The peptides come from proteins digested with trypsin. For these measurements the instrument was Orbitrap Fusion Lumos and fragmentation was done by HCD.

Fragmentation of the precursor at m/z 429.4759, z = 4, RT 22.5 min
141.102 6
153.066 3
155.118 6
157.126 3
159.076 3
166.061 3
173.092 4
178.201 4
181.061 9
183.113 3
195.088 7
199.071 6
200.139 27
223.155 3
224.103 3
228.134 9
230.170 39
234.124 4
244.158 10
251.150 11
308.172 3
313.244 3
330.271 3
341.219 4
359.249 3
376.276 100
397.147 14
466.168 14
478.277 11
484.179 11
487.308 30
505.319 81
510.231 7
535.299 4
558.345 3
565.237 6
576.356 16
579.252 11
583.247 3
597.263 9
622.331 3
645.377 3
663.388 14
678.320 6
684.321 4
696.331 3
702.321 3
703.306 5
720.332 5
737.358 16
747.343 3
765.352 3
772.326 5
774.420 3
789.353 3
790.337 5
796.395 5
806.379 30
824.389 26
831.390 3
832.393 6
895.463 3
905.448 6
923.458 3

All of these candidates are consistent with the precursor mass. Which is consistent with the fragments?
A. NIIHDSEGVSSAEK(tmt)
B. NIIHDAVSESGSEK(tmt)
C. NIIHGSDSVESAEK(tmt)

Answer: C
Looking at matched b and y ions, we get 7 for A, 5 for B and 12 for C.

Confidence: 0.99
Ions assigned:
159.076 internal SA
195.088 internal HG
200.139 a2
223.155 internal IH-CO
228.134 b2
230.170 cleaved tag
244.158 y2-H2O 2+
251.150 internal IH
308.172 internal IHG
341.219 b3
359.249 y1-NH3
376.276 y1
397.147 internal HGSD
478.277 b4
487.308 y2-H2O
505.319 y2
535.299 b5
558.345 y3-H2O
576.356 y3
622.331 b6
645.377 y4-H2O
663.388 y4
720.332 b7-NH3
737.358 b7
774.420 y5-H2O
796.395 a8
806.379 b8-H2O
824.389 b8
895.463 a9
905.448 b9-H2O
923.458 b9